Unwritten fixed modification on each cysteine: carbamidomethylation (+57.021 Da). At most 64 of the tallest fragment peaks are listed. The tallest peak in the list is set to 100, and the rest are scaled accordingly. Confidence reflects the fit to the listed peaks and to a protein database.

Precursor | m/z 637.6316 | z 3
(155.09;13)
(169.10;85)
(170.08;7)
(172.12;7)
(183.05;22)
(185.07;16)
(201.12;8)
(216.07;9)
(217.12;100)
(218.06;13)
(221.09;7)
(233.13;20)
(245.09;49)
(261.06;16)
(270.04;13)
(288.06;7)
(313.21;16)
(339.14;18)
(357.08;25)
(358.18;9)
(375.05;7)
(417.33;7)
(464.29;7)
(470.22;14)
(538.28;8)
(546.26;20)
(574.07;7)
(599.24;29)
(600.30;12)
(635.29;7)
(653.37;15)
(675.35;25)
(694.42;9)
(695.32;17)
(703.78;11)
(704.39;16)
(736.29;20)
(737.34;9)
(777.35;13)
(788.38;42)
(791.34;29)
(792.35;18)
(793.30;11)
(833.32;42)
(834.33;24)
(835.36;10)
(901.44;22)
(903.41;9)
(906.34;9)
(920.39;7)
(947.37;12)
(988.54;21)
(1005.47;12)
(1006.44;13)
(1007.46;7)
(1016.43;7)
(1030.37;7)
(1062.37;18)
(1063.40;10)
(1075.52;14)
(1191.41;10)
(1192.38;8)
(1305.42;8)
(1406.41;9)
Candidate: IMLFTNEDNPHGNDSAK[Label:13C(6)15N(2)]
How sure: 99%
Modified residues: a heavy SILAC label on K17
Formula: C74[13C]6H123N21[15N]2O29S
Error: +0.5 ppm
Share of listed intensity explained: 43%
Cleavages seen: 12 of 16
Taxon: Homo sapiens
Assignments: {"155.09": "y1", "217.12": "a2", "245.09": "b2", "313.21": "y3", "417.33": "y8(2+)", "599.24": "y6", "600.30": "y6 iso1", "653.37": "y12(2+)", "703.78": "y13(2+)", "736.29": "y7", "737.34": "y7 iso1", "777.35": "y14(2+)", "791.34": "b14-17(2+) or b14-18(2+)", "833.32": "y8", "834.33": "y8 iso1", "947.37": "y9", "1062.37": "y10", "1063.40": "y10 iso1", "1191.41": "y11", "1192.38": "y11 iso1", "1305.42": "y12", "1406.41": "y13"}

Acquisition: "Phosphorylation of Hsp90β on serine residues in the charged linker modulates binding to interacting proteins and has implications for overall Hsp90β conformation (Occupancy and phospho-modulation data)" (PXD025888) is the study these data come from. The origin of the sample is Homo sapiens. Run on Orbitrap Fusion. The fragment scans are low resolution (about ±0.5 m/z).